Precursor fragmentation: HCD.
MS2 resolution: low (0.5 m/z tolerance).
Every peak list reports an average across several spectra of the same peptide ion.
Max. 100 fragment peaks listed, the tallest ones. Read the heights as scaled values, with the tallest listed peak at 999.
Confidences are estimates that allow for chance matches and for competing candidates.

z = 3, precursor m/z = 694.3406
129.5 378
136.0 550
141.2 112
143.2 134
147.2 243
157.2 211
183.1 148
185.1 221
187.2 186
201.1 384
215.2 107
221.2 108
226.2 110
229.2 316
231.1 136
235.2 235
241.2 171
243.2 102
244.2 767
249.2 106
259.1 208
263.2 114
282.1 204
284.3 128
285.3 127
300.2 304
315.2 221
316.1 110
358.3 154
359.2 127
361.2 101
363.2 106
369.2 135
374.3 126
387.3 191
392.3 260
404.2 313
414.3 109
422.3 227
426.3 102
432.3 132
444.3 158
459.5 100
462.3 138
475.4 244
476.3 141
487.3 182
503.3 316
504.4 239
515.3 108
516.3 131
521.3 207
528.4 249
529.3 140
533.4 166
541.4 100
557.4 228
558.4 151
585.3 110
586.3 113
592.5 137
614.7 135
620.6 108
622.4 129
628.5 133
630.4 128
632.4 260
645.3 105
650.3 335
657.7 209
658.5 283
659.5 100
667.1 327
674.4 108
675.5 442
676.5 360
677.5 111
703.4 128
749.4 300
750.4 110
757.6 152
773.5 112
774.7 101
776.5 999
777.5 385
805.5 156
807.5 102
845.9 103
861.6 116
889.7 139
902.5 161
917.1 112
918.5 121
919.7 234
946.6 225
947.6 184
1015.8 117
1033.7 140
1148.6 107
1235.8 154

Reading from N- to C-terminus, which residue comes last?
K, lysine.

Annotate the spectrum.
147.2 [y(1) +K] | 244.2 [y(2) +P] | 315.2 [y(3) +A] | 414.3 [y(4) +V] | 528.4 [y(5) +N] | 675.5 [y(6) +F] | 776.5 [y(7) +T] | 889.7 [y(8) +I] | 946.6 [y(9) +G] | 1033.7 [y(10) +S] | 1148.6 [y(11) +D] | 1235.8 [y(12) +S] | 667.1 [y(13)^2+ +P] | 259.1 [b(2) +EE] | 422.3 [b(3) +Y] | 521.3 [b(4) +V] | 650.3 [b(5) +E] | 749.4 [b(6) +V] | 919.7 [b(17)^2+] | 226.2 [y(2)-18] | 241.2 [b(2)-18] | 404.2 [b(3)-18] | 503.3 [b(4)-18] | 632.4 [b(5)-18] | 231.1 [a(2)] | 622.4 [a(5)] | 136.0 [imm Y] | 750.4 [b(6) iso1]

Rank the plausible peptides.
EEYVEVPSDSGITFNVAPK
Confidence: 0.99

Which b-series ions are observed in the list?
b2, b3, b4, b5, b6 and b17.

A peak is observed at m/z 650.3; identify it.
That's b(5) at m/z 650.3, in other words the first 5 residues (EEYVE), charge 1+.

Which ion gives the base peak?
The peak at m/z 776.5 is y(7): the last 7 residues (TFNVAPK), charge 1+.